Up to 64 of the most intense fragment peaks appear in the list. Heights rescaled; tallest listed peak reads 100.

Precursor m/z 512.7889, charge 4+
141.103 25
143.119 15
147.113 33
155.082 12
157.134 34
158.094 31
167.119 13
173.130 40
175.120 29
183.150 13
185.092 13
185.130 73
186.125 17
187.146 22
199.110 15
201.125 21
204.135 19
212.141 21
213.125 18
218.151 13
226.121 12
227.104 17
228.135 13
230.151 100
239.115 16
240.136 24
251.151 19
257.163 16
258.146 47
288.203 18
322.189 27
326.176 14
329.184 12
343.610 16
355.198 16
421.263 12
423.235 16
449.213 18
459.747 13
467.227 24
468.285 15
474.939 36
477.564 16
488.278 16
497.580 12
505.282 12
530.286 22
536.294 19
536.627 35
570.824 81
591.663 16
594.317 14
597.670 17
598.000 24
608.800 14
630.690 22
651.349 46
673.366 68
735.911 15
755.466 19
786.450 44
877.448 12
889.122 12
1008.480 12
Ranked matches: {"(+57.02)-TVAIHTLDPEKLGQGGVQK": 0.65, "TVAIH(+57.02)TLDPEKLGQGGVQK": 0.10}
The peaks do not settle the modification site.
Observed mass: 2047.126 Da
Assignments for the first candidate: 147.11 (y1+); 230.15 (a2+); 240.14 (b2-H2O+); 257.16 (y2-H2O+); 258.15 (b2+); 322.19 (internal-AIH); 329.18 (b3+); 355.20 (internal-PEK); 423.24 (internal-AIHT); 467.23 (internal-HTLD); 468.29 (internal-PEKL); 488.28 (y5+); 536.29 (y15+++); 536.63 (y15+++ isotope); 570.82 (y11++); 597.67 (y17+++); 598.00 (y17+++ isotope); 630.69 (y18+++); 673.37 (y7+); 786.45 (y8+)

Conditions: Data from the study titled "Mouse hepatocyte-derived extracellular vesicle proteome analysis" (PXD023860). The sample is from Mus musculus. Study of the proteome of extracellular vesicles released by wild-type mouse AML12 hepatocytes, examining fibronectin (FN1) as an EV constituent. EVs were purified from serum-free conditioned medium by differential ultracentrifugation and analysed by shotgun proteomics; no comparison groups are present in the deposited runs. Sample details: strain: AML12; material: extracellular vesicles from hepatocyte conditioned medium; genotype: wild type; medium: serum-free medium; time: 48 h conditioning; extract: ultracentrifugation EV pellet. Protein cleavage by trypsin. Data were collected on Q Exactive.